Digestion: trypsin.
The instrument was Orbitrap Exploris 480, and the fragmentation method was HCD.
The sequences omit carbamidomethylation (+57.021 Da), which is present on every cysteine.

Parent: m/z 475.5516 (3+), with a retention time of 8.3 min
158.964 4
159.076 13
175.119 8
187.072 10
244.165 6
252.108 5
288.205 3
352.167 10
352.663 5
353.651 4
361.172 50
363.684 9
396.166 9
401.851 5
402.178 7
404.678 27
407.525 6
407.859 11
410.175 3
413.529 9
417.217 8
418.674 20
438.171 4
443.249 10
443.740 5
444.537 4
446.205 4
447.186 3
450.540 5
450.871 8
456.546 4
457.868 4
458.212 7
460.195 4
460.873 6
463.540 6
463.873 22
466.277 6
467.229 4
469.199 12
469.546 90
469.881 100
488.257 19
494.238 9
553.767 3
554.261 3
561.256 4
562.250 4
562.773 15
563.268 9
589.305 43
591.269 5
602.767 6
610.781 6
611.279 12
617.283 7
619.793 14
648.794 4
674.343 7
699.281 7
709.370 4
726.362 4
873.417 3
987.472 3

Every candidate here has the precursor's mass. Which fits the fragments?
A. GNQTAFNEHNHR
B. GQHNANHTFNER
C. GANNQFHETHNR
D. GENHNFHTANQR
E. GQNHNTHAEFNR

(D)

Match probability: 99%
Ion assignments:
y1: 175.119
y3: 417.217
y4: 488.257
y5: 589.305
y6: 726.362
y6++: 363.684
y7: 873.417
y8: 987.472
y8++: 494.238
y9++: 562.773
y10++: 619.793
y10+++: 413.529
y11+++: 456.546
b2: 187.072
b4: 438.171
b6: 699.281
b7++: 418.674
b8++: 469.199
y9-H2O++: 553.767
y9-NH3++: 554.261
y10-H2O++: 610.781
y10-NH3++: 611.279
b8-H2O++: 460.195
a2: 159.076
a4: 410.175
precursor-H2O+++: 469.546
precursor-NH3+++: 469.881
internal NH: 252.108